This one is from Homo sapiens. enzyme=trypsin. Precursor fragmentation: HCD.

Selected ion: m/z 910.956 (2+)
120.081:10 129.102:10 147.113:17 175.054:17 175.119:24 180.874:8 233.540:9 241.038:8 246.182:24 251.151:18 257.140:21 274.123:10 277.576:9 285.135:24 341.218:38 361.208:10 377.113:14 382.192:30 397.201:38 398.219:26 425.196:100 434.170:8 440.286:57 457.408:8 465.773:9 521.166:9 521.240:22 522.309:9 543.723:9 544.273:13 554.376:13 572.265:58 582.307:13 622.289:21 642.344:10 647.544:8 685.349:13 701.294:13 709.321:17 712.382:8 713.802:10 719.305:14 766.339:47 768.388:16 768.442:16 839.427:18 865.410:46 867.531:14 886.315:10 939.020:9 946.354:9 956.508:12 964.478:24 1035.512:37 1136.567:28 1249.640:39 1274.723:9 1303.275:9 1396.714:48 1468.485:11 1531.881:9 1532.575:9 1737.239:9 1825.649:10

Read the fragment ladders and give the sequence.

The precursor ion at m/z 910.956 carries charge 2+, so its neutral mass is 1819.897 Da.

Reading the y ions from the C-terminus, with water plus a proton (19.018) as the start:
y1 147.113: +128.095 = K
y2 246.182: +99.069 = V
y3 361.208: +115.026 = D
y4 521.240: +160.032 = C(+57.02)
y5 622.289: +101.049 = T
y6 709.321: +87.032 = S
y7 766.339: +57.018 = G
y8 865.410: +99.071 = V
y9 964.478: +99.068 = V
y10 1035.512: +71.034 = A
y11 1136.567: +101.055 = T
y12 1249.640: +113.073 = L/I
y13 1396.714: +147.074 = F
From the final y ion to the full peptide (MH+): 424.19 = an unresolved gap

The b series goes from the N-terminus, and its starting value is a proton (1.007):
b? 175.054: +174.047 = possibly S + S
b? 425.196: +250.142 = a mass that would fit H + L/I
b? 572.265: +147.069 = F
b? 685.349: +113.084 = L/I
b? 956.508: +271.159 = an unresolved gap

That gives <174.047><250.142>FLTAVVGSTC[+57.0215]DVK; these steps do not settle the rest. Read L as L or I.

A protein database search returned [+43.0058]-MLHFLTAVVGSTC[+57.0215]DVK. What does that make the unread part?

174.047 Da is [+43.0058]-M, whose residues add up to 174.046.
250.142 Da is LH, whose residues add up to 250.143.
The whole peptide comes to 1819.896 Da, against 1819.897 measured.

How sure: 99%
Fragment assignments: 120.08 [Imm-F], 129.10 [y1-H2O], 147.11 [y1], 175.05 [b1], 246.18 [y2], 251.15 [internal-LH], 257.14 [internal-HF-CO], 285.14 [internal-HF], 361.21 [y3], 377.11 [internal-TC[+57.0215]D], 397.20 [a3], 398.22 [internal-LHF], 425.20 [b3], 521.24 [y4], 544.27 [a4], 572.27 [b4], 622.29 [y5], 685.35 [b5], 709.32 [y6], 766.34 [y7], 768.39 [b6-H2O], 839.43 [b7-H2O], 865.41 [y8], 956.51 [b8], 964.48 [y9], 1035.51 [y10], 1136.57 [y11], 1249.64 [y12], 1396.71 [y13]